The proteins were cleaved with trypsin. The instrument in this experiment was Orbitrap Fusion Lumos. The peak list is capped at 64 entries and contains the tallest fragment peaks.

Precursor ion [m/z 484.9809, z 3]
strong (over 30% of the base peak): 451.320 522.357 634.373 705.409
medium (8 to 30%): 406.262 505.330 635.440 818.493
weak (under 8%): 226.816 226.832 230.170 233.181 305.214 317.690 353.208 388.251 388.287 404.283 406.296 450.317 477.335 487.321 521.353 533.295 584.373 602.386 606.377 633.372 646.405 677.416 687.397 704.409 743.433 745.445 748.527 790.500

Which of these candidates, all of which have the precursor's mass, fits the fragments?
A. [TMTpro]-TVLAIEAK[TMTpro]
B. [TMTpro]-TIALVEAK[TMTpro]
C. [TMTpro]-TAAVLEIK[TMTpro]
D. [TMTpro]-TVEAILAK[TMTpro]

D. b and y ions matched in the spectrum: 4 for A, 3 for B, 2 for C and 9 for D.

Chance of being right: 99%
Fragment ions:
y1 +K[TMTpro]	451.320
y2 +A	522.357
y3 +L	635.440
y4 +I	748.527
b1 +[TMTpro]-T	406.262
b2 +V	505.330
b3 +E	634.373
b4 +A	705.409
b5 +I	818.493
b2-H2O	487.321
b4-H2O	687.397
a2	477.335
a3	606.377
a4	677.416
a5	790.500
whole tag	305.214